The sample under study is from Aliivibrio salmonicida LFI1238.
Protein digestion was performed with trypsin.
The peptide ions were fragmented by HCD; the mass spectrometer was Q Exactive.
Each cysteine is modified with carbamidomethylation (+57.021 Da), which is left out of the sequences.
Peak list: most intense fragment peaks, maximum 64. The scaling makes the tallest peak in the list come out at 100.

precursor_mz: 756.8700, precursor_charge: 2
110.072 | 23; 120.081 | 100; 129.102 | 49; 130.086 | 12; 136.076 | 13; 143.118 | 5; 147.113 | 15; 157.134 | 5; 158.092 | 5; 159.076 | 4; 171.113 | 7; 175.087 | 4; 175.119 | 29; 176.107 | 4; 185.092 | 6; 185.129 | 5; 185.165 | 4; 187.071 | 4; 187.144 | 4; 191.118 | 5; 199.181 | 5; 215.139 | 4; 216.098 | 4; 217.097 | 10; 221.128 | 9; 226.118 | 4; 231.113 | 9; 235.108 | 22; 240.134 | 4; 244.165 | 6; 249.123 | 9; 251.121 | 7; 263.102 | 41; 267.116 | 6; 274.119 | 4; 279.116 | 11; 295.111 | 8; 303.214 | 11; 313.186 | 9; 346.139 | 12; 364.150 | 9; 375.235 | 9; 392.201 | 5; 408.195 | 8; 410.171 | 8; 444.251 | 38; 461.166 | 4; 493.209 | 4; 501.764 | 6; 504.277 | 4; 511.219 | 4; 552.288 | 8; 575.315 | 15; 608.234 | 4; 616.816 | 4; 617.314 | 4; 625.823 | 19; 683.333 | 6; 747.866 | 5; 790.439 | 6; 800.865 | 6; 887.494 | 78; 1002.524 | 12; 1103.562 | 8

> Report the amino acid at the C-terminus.
The residue is arginine (R).

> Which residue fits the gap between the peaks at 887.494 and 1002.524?
The gap equals 115.030 and corresponds to aspartate (D), which has a residue mass of 115.027.

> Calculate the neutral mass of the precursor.
Mass (neutral) 1511.725 Da, computed as (m/z − 1.00728) × 2.

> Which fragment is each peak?
120.081 imm. F; 158.092 y1-NH3; 175.119 y1; 185.092 int(PS); 221.128 int(FT-CO); 231.113 int(FT-H2O); 235.108 a2; 249.123 int(FT); 263.102 b2; 313.186 int(PSK); 346.139 int(DFT-H2O); 364.150 int(DFT); 375.235 y3; 410.171 b3; 444.251 y8²⁺; 493.209 b4-H2O; 501.764 y9²⁺; 504.277 y4; 511.219 b4; 552.288 y10²⁺; 575.315 y5; 608.234 b5-H2O; 616.816 y11-H2O²⁺; 617.314 y11-NH3²⁺; 625.823 y11²⁺; 683.333 y12²⁺; 747.866 precursor-H2O²⁺; 790.439 y7; 887.494 y8; 1002.524 y9; 1103.562 y10

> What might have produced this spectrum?
1. FDFTDPSKAESIR (confidence 0.99)

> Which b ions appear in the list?
b2, b3 and b4.

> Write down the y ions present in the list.
y1, y3, y4, y5, y7, y8, y9, y10, y11 and y12.

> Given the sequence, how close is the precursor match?
theoretical_mz=756.8701; error=-0.1 ppm.

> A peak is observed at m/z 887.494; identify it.
The ion y8 gives the peak at m/z 887.494; it corresponds to the last 8 residues (PSKAESIR), charge 1+.